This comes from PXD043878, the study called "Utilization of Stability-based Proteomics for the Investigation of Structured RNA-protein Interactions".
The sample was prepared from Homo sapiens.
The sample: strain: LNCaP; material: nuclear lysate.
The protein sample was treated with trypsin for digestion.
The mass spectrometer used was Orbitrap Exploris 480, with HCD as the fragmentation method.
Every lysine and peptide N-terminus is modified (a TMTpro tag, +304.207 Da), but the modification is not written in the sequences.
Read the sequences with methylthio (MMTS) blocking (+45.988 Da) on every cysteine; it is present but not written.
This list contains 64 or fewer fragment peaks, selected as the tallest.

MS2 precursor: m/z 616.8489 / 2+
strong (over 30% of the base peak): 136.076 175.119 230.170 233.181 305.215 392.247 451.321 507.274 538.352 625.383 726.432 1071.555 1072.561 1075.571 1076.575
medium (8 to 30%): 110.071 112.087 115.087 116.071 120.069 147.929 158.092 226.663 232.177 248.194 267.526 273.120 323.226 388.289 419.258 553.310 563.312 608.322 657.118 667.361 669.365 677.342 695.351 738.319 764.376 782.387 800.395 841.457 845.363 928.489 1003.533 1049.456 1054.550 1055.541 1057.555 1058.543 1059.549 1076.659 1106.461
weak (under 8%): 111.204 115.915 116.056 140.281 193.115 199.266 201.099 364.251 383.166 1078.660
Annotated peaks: 507.274 b2; 175.119 y1; 305.215 cleaved tag; 625.383 y5; 392.247 b1; 726.432 y6; 608.322 b3; 841.457 y7; 158.092 y1-NH3; 110.071 H immonium; 112.087 R-NH3 immonium; 364.251 a1
Potential peptides:
1. SDTLHSLR | 95%
Mods: only the fixed ones | Monoisotopic mass: 1231.6845 Da | Precursor mass error: -1.0 ppm | Matched intensity: 30% | Protein: Chromosome transmission fidelity protein 18 homolog (CHTF18, Q8WVB6) | Residues: 246-253 | Measured neutral mass: 1231.683 Da | Specificity: one end was not made by the enzyme